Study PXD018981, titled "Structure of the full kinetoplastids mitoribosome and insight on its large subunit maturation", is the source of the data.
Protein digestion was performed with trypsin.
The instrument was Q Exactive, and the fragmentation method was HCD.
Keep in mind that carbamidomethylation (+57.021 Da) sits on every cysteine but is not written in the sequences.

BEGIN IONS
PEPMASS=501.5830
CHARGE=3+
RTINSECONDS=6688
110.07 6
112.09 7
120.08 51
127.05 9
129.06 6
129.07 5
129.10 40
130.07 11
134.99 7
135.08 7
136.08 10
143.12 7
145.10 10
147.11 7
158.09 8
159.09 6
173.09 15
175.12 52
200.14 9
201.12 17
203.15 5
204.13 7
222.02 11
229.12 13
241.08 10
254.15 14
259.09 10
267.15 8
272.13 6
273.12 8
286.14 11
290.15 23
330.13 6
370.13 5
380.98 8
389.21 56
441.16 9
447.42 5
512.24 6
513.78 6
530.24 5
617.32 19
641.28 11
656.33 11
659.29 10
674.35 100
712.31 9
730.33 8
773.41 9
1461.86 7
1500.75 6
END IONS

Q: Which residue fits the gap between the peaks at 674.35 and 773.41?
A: Spacing 99.06 -> valine (V), residue mass 99.07.

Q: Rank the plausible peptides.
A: ATVEEEAVGDLVDR
Confidence: secure
Alternatives: none

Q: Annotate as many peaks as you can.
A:
175.12: y1
290.15: y2
389.21: y3
617.32: y5
674.35: y6
773.41: y7
173.09: b2
530.24: b5
659.29: b6
730.33: b7
158.09: y1-NH3
273.12: y2-NH3
656.33: y6-H2O
254.15: b3-H2O
641.28: b6-H2O
712.31: b7-H2O
145.10: a2
201.12: internal TV
229.12: internal VE
241.08: internal EE-H2O
259.09: internal EE
272.13: internal VGD
286.14: internal GDL
330.13: internal EEA
112.09: Imm-R-NH3

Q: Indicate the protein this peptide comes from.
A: Uncharacterized protein (LtaPh_0100600, A0A640K7S3, Leishmania tarentolae), residues 220 to 233.

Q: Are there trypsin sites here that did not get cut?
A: No site was missed.